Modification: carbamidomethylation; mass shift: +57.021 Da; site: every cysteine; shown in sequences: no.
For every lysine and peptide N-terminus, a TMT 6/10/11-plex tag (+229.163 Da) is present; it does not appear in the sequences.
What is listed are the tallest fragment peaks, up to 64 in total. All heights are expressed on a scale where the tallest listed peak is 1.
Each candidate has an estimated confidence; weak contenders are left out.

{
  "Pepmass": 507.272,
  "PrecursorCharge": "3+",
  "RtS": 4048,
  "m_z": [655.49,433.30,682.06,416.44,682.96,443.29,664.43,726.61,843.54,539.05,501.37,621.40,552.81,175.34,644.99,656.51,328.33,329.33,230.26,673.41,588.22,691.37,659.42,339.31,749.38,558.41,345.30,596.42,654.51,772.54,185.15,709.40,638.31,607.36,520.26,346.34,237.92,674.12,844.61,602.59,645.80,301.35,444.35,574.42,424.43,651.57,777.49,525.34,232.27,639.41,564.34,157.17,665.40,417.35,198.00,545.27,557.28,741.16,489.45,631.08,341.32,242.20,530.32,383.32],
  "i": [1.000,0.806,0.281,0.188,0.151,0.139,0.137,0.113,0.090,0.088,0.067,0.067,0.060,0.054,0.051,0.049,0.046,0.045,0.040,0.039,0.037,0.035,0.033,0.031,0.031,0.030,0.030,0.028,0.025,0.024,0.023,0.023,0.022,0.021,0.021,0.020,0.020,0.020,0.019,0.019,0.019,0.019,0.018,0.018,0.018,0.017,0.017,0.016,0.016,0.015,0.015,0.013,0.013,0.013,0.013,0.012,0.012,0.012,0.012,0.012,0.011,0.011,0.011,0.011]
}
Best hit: no peptide assigned

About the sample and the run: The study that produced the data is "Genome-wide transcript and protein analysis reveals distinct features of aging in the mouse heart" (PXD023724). This one is from Mus musculus. Recorded for this sample: strain: Diversity Outbred; material: heart; mixed in run: 10 mice of ages 6, 12 and 18 months, both sexes. The proteins had been digested by trypsin. Run on Orbitrap Fusion, fragmented with CID. Expect fragment mass errors of up to 0.5 m/z.